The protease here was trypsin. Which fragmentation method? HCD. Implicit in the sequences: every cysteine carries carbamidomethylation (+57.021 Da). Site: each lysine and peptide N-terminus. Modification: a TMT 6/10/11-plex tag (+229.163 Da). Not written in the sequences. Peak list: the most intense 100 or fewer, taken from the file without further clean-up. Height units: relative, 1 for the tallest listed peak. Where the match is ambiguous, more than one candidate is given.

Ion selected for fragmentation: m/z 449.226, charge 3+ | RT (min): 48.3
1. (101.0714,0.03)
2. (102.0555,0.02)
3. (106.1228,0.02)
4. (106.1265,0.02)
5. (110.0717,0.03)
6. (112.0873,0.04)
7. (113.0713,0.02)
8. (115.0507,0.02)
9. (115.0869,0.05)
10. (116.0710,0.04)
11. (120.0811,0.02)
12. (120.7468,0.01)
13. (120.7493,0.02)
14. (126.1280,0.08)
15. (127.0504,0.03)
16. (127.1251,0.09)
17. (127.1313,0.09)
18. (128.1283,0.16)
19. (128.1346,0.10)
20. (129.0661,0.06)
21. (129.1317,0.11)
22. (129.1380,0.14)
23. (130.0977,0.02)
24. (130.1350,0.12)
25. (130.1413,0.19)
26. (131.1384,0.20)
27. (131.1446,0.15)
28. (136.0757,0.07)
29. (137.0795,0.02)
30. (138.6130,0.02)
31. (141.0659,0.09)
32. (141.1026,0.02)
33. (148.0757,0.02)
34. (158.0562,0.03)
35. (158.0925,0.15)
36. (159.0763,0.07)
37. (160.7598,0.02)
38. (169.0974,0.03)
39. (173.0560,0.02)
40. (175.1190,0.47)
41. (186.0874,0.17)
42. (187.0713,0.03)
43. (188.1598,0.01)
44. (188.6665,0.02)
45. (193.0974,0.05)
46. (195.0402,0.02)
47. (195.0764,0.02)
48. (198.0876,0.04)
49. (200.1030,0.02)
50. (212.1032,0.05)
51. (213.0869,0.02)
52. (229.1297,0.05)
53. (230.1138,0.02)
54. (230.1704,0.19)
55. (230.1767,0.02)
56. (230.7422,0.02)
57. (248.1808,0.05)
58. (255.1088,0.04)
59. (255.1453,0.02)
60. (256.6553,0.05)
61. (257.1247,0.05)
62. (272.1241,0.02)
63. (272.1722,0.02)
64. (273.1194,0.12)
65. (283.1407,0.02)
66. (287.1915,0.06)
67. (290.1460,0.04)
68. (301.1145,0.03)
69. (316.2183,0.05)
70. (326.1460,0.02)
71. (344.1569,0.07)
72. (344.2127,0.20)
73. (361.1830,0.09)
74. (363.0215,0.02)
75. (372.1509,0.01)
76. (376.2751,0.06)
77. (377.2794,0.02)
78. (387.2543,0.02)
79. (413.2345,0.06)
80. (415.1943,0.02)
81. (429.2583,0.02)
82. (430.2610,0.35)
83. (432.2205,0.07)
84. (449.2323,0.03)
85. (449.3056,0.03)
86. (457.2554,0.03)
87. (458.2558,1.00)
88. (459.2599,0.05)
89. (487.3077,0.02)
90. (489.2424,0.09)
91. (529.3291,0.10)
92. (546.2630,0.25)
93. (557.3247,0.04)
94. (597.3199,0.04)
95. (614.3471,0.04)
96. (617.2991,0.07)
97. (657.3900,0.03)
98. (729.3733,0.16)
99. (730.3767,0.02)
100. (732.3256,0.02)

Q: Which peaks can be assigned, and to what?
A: 175.1190 (y1); 290.1460 (y2); 361.1830 (y3); 432.2205 (y4); 489.2424 (y5); 546.2630 (y6); 617.2991 (y7); 732.3256 (y8); 287.1915 (b1); 344.2127 (b2); 458.2558 (b3); 557.3247 (b4); 614.3471 (b5); 729.3733 (b6); 158.0925 (y1-NH3); 273.1194 (y2-NH3); 344.1569 (y3-NH3); 415.1943 (y4-NH3); 597.3199 (b5-NH3); 316.2183 (a2); 430.2610 (a3); 529.3291 (a4); 101.0714 (internal AG-CO); 115.0507 (internal GG); 129.0661 (internal AG); 159.0763 (internal DA-CO); 173.0560 (internal GD); 186.0874 (internal AGG); 187.0713 (internal DA); 200.1030 (internal GAA); 257.1247 (internal AGGA); 272.1241 (internal VGD); 301.1145 (internal GDAG); 112.0873 (R-NH3 immonium); 230.1704 (tag ion); 126.1280 (reporter); 127.1251 (reporter); 127.1313 (reporter); 128.1283 (reporter); 128.1346 (reporter); 129.1317 (reporter); 129.1380 (reporter); 130.1350 (reporter); 130.1413 (reporter); 131.1384 (reporter); 131.1446 (reporter); 459.2599 (b3 iso1); 730.3767 (b6 iso1)

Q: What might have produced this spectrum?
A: GGNVGDAGGAADR (99%)